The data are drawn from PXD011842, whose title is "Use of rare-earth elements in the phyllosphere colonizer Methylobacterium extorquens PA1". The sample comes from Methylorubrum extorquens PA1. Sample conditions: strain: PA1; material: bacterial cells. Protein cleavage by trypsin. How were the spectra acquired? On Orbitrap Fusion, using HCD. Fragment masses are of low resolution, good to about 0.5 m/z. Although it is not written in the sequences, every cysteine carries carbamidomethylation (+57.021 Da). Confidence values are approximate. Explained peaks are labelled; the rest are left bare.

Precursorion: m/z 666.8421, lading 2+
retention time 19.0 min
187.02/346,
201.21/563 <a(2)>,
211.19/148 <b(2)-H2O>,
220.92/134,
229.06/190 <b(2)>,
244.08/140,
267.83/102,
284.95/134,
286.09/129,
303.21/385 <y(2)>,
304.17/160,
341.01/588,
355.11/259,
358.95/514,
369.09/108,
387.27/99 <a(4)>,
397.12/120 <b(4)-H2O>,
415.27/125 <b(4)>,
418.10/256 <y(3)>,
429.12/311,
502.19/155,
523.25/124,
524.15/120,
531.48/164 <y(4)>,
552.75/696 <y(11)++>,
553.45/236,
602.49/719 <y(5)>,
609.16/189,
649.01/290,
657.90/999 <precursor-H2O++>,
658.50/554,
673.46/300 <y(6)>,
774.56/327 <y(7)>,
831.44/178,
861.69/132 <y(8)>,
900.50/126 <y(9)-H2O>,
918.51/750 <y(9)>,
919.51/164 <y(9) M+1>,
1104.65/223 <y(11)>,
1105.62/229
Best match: EVGEGSTAALDRK
P(correct): 0.99
Alternatives: none
Modifications: none; Elemental formula: C54H93N17O22; Calculated mass: 1331.6681 Da; Precursor mass error: +1.2 ppm; Intensity explained: 56%; Cleavages seen: 9 of 12; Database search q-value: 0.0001; Observed mass: 1331.670 Da; Residues whose order the peaks leave open: E1-V2, G3-E4, R12-K13